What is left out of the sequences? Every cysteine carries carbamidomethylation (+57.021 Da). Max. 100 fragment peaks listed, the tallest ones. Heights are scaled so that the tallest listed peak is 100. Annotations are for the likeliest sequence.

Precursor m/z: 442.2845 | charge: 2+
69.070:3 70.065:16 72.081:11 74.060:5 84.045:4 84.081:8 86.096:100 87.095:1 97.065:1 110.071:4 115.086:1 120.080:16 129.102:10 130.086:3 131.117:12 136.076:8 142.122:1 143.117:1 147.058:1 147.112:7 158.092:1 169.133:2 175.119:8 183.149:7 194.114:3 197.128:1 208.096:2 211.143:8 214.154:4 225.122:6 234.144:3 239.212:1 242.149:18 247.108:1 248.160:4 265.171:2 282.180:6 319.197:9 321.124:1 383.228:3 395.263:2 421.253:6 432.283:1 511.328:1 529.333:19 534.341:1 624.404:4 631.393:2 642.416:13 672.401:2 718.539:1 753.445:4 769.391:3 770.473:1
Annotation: 147.11 (y1 +K) | 248.16 (y2 +T) | 319.20 (y3 +A) | 432.28 (y4 +I) | 529.33 (y5 +P) | 265.17 (y5 2+) | 642.42 (y6 +L) | 770.47 (y7 +Q) | 242.15 (b2 +IQ) | 129.10 (y1-H2O) | 130.09 (y1-NH3) | 511.33 (y5-H2O) | 624.40 (y6-H2O) | 753.45 (y7-NH3) | 225.12 (b2-NH3) | 214.15 (a2) | 183.15 (internal-LP-CO) | 211.14 (internal-LP) | 282.18 (internal-PIA) | 383.23 (internal-PIAT) | 395.26 (internal-LPIA) | 70.07 (immonium P) | 74.06 (immonium T) | 84.05 (immonium Q-NH3) | 84.08 (immonium K-NH3) | 86.10 (immonium L/I)
Best match: IQLPIATK
Match confidence: 0.99
Mods: none
Elemental formula: C41H74N10O11
Calculated monoisotopic mass: 882.5539 Da
Error: +0.7 ppm
Explained intensity: 73%
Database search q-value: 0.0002
From protein: Uncharacterized protein (MEDL_55458, A0A8S3UAL2)
Residues: 150-157
Species: Mytilus edulis
Order not shown by the fragments: none

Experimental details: Source organism: Mytilus edulis. The sample: material: digestive gland mitochondria; extract: phosphoprotein enrichment; treatment: normoxic control. Proteolytic enzyme: trypsin. For these measurements the instrument was Q Exactive.